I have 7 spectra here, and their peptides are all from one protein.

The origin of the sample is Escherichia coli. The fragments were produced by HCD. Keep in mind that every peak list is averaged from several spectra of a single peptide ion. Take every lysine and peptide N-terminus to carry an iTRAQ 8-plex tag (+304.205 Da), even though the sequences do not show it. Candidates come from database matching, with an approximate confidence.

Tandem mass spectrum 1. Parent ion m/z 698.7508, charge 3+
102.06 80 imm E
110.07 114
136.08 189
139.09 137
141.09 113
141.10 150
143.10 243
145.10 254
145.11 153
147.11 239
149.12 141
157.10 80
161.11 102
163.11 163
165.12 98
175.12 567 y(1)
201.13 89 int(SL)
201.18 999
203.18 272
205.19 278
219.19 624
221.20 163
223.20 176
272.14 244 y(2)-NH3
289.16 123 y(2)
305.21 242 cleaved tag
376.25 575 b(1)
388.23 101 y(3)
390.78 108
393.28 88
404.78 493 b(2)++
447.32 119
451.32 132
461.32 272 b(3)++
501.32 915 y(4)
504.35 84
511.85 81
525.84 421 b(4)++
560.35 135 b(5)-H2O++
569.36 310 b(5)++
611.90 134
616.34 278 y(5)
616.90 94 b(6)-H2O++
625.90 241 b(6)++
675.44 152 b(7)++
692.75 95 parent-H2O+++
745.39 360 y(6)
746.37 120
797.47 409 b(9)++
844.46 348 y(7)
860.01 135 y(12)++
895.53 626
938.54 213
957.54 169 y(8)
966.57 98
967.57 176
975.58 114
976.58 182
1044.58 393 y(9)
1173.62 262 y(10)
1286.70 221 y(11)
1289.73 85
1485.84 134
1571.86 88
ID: AKLESLVEDLVNR (near certain, 99%)

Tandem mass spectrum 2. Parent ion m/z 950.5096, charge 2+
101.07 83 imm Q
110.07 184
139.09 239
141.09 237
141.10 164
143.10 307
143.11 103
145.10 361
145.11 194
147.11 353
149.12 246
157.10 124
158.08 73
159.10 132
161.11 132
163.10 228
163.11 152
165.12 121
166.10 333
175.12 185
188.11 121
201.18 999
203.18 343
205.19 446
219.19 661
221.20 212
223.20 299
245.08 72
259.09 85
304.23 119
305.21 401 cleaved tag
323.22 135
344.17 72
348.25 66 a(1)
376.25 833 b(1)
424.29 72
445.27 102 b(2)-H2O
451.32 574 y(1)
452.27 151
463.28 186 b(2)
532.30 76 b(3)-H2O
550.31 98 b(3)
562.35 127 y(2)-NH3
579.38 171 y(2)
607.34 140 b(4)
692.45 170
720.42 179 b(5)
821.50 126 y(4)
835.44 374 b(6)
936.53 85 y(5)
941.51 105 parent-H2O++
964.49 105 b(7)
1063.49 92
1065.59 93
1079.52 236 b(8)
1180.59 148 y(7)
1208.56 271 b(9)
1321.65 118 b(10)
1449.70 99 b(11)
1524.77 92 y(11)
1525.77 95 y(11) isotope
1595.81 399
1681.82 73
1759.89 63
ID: ASSGLN(deam)EDEIQK (near certain, 99%)

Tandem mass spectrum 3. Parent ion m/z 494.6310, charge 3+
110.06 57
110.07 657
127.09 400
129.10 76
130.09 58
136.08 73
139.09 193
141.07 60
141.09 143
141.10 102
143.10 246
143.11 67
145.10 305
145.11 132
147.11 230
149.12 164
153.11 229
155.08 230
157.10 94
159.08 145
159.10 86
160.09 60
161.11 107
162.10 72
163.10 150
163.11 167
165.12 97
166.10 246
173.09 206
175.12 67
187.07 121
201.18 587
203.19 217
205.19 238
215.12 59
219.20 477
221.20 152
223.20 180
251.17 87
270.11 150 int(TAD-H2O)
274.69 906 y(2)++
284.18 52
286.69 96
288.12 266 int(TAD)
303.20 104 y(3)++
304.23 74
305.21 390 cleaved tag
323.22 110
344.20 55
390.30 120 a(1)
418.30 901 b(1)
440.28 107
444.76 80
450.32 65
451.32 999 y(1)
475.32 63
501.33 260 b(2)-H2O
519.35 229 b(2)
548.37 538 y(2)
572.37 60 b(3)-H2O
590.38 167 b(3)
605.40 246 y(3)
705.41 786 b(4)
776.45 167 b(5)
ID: ITADATGPK (near certain, 99%)

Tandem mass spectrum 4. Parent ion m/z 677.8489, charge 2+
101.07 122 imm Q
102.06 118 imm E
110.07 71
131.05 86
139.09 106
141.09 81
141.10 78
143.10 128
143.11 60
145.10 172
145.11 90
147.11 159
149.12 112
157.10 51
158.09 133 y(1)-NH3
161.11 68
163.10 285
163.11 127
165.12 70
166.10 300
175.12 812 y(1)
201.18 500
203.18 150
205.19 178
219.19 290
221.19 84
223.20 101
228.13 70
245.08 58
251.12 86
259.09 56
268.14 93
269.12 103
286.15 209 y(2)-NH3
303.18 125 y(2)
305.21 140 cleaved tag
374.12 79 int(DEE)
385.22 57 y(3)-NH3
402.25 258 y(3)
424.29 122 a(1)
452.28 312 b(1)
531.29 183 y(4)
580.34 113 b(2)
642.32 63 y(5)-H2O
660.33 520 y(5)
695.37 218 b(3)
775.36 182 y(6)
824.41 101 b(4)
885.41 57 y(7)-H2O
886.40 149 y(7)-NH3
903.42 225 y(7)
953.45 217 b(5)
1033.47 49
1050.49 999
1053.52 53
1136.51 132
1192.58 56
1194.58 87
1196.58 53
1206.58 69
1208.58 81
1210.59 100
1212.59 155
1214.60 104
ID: FQDEEVQR (near certain, 99%)

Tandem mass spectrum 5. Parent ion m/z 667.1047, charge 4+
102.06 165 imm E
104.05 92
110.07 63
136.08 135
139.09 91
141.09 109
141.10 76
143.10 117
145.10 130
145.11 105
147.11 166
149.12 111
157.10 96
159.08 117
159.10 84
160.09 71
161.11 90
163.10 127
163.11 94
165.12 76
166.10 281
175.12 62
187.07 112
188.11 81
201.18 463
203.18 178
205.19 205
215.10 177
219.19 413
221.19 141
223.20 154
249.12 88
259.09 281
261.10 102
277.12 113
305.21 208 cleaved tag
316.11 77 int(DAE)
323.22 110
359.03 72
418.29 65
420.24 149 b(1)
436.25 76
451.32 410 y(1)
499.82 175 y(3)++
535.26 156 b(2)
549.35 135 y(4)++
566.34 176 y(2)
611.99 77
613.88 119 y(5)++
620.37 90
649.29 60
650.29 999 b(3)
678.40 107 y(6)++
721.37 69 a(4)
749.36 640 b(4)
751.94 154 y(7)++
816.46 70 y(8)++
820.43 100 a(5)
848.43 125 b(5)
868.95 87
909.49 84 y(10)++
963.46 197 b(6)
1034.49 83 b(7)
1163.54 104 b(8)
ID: DDDVVDAEFEEVKDK (near certain, 99%)

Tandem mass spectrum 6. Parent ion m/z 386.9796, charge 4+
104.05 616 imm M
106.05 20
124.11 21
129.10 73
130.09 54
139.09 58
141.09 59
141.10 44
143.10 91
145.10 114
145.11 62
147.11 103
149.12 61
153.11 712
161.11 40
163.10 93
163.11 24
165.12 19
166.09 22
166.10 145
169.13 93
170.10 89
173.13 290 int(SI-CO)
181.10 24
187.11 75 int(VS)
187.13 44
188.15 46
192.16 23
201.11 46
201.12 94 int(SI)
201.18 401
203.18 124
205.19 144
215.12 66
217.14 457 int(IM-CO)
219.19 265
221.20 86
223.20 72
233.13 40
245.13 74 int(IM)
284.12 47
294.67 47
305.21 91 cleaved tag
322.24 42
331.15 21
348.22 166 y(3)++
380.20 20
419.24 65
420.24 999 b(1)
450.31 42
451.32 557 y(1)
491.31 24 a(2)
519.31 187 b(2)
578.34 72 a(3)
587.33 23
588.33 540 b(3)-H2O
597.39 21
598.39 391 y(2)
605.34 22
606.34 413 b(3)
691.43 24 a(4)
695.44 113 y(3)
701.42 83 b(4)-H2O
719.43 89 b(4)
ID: DVSIMPFK (near certain, 99%)

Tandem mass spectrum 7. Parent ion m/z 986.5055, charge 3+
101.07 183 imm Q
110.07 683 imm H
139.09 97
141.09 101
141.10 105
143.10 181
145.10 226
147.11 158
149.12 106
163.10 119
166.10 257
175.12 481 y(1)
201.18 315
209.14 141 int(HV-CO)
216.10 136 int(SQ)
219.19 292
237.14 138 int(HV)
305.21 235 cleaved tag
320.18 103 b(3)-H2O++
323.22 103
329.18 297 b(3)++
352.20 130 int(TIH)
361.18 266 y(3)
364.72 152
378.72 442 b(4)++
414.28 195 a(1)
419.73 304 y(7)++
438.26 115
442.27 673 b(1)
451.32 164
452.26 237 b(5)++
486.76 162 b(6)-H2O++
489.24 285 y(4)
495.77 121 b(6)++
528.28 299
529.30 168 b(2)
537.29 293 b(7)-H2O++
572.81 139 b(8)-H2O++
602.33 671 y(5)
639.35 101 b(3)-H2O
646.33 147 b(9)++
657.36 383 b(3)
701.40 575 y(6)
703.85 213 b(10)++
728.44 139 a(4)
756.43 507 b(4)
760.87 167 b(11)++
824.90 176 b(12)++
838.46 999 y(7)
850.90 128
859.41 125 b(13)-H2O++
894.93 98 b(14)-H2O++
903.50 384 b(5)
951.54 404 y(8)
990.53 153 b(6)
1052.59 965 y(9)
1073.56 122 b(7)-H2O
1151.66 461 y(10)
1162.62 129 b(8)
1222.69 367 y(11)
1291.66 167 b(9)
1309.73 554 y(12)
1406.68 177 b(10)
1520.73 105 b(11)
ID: HSQVFSTAEDNQSAVTIHVLQGER (near certain, 99%)

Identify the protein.
Chaperone protein DnaK (dnaK, P0A6Y8).

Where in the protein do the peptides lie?
FQDEEVQR (77-84), DVSIMPFK (85-92), ITADATGPK (286-294), AKLESLVEDLVNR (303-315), HSQVFSTAEDNQSAVTIHVLQGER (422-445), ASSGLNEDEIQK (503-514), DDDVVDAEFEEVKDK (623-637).

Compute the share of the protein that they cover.
14% coverage, from 89 of 638 residues.